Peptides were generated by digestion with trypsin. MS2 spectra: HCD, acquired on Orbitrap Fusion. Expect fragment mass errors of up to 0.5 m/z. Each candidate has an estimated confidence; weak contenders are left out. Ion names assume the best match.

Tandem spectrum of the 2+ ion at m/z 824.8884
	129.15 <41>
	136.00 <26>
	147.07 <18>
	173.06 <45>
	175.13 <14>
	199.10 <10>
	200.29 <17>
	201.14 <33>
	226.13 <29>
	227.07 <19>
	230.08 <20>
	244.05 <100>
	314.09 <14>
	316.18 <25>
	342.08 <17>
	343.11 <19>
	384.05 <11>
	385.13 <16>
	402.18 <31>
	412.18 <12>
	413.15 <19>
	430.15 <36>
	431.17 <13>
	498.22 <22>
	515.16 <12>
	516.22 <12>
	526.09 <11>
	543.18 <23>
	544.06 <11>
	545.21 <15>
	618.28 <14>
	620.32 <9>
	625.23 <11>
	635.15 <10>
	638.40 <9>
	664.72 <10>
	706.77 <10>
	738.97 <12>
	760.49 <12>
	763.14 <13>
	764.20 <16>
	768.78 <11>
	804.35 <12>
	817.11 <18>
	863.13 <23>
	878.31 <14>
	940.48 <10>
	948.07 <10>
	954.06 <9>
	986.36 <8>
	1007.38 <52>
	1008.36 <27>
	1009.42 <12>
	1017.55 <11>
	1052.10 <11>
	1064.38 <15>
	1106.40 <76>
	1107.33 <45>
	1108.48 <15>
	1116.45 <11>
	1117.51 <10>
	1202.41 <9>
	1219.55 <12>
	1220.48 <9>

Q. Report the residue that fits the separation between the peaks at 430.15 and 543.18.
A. That is a gap of 113.03, so it matches leucine or isoleucine (L/I) (residue mass 113.08).

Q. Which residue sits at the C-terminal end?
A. K (lysine).

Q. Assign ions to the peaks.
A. 129.15 is y1-H2O+; 147.07 is y1+; 173.06 is a2+; 201.14 is b2+; 226.13 is y2-H2O+; 244.05 is y2+; 316.18 is b3+; 342.08 is y3-NH3+; 402.18 is a4+; 412.18 is b4-H2O+; 413.15 is b4-NH3+; 430.15 is b4+; 431.17 is b4+ 13C; 515.16 is a5+; 526.09 is b5-NH3+; 543.18 is b5+; 544.06 is b5+ 13C; 545.21 is y5+; 625.23 is b6-NH3+; 763.14 is y7+; 878.31 is y8+; 1007.38 is y9+; 1008.36 is y9+ 13C; 1106.40 is y10+; 1107.33 is y10+ 13C; 1219.55 is y11+; 1220.48 is y11+ 13C

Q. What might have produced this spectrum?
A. SLDNIVEDSMSVDPK
Estimated confidence: 99%

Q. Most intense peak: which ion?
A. The signal at m/z 244.05 corresponds to y2+, namely the last 2 residues (PK), charge 1+.

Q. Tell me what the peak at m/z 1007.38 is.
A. It is y9+ at m/z 1007.38: the last 9 residues (EDSMSVDPK), charge 1+.

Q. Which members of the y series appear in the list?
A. y1, y2, y5, y7, y8, y9, y10 and y11.